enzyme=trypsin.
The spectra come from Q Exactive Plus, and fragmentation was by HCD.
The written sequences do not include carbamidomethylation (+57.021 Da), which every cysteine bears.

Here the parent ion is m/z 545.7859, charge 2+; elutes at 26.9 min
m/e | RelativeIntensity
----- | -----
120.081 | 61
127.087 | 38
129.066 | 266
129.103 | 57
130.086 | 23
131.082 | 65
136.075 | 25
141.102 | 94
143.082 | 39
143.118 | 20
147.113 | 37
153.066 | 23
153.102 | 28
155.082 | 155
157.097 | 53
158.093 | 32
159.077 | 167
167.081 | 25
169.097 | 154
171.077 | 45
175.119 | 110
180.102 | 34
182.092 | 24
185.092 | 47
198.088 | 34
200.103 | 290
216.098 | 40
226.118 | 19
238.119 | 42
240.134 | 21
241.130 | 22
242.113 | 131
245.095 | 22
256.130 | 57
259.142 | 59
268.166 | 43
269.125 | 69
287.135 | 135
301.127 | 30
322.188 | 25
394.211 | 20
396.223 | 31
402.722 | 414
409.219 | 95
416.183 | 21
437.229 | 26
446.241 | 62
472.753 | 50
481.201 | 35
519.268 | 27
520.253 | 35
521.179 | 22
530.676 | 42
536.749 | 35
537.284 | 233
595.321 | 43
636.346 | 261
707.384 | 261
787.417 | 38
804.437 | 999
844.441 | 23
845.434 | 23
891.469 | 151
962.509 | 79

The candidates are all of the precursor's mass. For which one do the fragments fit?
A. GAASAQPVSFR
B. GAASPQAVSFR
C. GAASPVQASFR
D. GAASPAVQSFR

Answer: D, GAASPAVQSFR. Match counts for b and y ions: 11 for A, 12 for B, 12 for C and 14 for D.

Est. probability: 0.99
Assignments: imm F 120.081; b2 129.066; int. AS-28 131.082; int. PA-28 141.102; int. AA 143.082; int. SP-28 157.097; y1-17 158.093; int. AS 159.077; int. SP-18 167.081; int. PA 169.097; y1 175.119; b3-18 182.092; int. SP 185.092; int. QS-18 198.088; b3 200.103; int. QS 216.098; int. ASP-18 238.119; int. ASP 256.130; a4 259.142; int. PAV 268.166; b4-18 269.125; b4 287.135; y2 322.188; y7-17^2 394.211; int. PAVQ 396.223; y7^2 402.722; y3 409.219; y8-18^2 437.229; y8^2 446.241; y9-18^2 472.753; y4-18 519.268; y4-17 520.253; y4 537.284; y5 636.346; y6 707.384; y7-17 787.417; y7 804.437; y8 891.469; y9 962.509